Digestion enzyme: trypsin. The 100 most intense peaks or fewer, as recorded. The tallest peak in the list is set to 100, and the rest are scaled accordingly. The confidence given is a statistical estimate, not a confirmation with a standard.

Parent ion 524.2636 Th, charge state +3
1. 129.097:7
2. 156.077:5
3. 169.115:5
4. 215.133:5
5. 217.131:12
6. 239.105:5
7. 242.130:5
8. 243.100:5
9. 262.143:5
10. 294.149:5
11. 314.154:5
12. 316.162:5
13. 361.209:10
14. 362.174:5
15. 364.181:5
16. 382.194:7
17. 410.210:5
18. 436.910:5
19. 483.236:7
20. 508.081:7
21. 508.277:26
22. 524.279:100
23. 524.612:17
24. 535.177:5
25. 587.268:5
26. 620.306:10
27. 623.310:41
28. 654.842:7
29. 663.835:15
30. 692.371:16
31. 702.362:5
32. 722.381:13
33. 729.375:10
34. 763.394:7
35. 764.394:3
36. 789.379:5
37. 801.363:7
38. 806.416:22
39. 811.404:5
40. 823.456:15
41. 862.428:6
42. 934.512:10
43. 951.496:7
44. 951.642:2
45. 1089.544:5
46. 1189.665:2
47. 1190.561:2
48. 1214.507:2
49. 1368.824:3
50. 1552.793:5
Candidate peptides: {"LMHTHQTVDFVSR": "99%"}
Molecular formula: C68H107N21O20S | Calculated mass: 1569.7722 Da | Mass error: -2.1 ppm | Bonds covered: 11 of 12 | Neutral mass: 1569.769 Da | Residues the ladder does not order: S12-R13
Explained peaks: 623.310: y5, 508.277: y4, 806.416: y7-NH3, 823.456: y7, 663.835: y11(2+), 722.381: y6, 217.131: a2, 620.306: b5, 361.209: y3, 729.375: y12(2+), 382.194: b3, 483.236: b4, 654.842: y11-H2O(2+), 951.496: y8, 242.130: b4(2+), 362.174: int VDF, 364.181: b3-H2O, 262.143: y2